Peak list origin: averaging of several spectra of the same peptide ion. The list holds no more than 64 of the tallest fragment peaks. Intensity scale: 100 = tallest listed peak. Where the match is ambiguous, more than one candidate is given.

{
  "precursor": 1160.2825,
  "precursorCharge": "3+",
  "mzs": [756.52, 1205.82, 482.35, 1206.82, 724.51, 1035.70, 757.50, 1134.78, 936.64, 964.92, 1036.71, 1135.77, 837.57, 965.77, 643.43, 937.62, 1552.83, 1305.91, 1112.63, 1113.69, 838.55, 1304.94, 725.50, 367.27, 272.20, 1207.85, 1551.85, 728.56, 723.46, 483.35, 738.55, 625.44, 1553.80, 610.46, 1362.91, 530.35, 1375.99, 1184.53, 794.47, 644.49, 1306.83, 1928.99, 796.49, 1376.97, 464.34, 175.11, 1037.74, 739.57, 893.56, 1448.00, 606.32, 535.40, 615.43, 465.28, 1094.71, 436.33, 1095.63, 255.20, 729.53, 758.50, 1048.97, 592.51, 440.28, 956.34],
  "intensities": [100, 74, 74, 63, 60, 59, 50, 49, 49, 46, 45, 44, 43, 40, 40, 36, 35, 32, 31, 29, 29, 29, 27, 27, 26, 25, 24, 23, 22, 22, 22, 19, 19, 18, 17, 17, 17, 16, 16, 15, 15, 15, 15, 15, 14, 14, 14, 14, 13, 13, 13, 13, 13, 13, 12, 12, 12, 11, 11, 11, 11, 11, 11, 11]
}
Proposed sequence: HSSAFLLPSTAPSSPAPGPDDAAVAVVVLNQPLPR [99%]
Bonds covered: 18 of 34
Order taken from the database: H1-F5, P8-A11, P12-S14, P15-A16, P17-A22, P32-L33
Peaks accounted for: y1 at 175.11, y2 at 272.20, y4 at 482.35, y5 at 610.46, y6 at 724.51, y7 at 837.57, y8 at 936.64, y9 at 1035.70, y10 at 1134.78, y11 at 1205.82, y12 at 1304.94, y13 at 1375.99, y19++ at 964.92, y21++ at 1048.97, y24++ at 1184.53, b5 at 530.35, b6 at 643.43, b7 at 756.52, b11 at 1112.63, b16 at 1551.85, y2-NH3 at 255.20, y3-H2O at 367.27, y4-H2O at 464.34, y5-H2O at 592.51, b6-H2O at 625.44, b7-H2O at 738.55, b11-H2O at 1094.71, a6 at 615.43, y4 iso1 at 483.35, b6 iso1 at 644.49, y6 iso1 at 725.50, b7 iso1 at 757.50, y7 iso1 at 838.55, y8 iso1 at 937.62, y9 iso1 at 1036.71, y11 iso1 at 1206.82, y13 iso1 at 1376.97

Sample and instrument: Species sampled: Zea mays. Which fragmentation method? HCD. Fragment masses are of low resolution, good to about 0.5 m/z.